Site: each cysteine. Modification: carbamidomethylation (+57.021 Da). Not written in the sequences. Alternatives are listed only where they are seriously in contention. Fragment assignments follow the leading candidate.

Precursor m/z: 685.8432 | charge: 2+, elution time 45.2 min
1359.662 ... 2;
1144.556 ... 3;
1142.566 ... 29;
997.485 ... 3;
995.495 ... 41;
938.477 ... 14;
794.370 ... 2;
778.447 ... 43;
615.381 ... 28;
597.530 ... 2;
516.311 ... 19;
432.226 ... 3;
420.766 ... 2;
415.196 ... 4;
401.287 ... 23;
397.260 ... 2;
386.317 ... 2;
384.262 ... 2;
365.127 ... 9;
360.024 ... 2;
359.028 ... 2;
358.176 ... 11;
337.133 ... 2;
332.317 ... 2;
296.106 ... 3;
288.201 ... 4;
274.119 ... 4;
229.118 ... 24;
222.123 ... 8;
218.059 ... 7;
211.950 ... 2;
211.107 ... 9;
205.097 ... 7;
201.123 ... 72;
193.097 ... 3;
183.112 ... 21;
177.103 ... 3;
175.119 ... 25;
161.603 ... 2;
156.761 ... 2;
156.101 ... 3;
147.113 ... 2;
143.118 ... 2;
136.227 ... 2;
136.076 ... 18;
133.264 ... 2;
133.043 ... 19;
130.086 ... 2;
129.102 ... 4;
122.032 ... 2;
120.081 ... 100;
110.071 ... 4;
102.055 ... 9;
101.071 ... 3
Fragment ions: 175.119 y1 +R, 288.201 y2 +L, 401.287 y3 +L, 516.311 y4 +D, 615.381 y5 +V, 778.447 y6 +Y, 938.477 y7 +C, 995.495 y8 +G, 1142.566 y9 +F, 229.118 b2 +EV, 384.262 y3-17, 211.107 b2-18, 358.176 b3-18, 415.196 b4-18, 102.055 a1, 201.123 a2, 177.103 internal FG-28, 205.097 internal FG, 218.059 internal GC, 365.127 internal FGC, 120.081 imm(F), 133.043 imm(C(cam)), 136.076 imm(Y)
Assignment: EVFGCYVDLLR
Est. probability: 0.50
Lower-ranked matches: EVFGCYVDLIR (0.50)
Neutral mass: 1369.672 Da

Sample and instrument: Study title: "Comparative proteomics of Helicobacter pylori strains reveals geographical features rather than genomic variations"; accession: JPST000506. Experimental condition: organism: Helicobacter pylori. The proteins underwent trypsin digestion.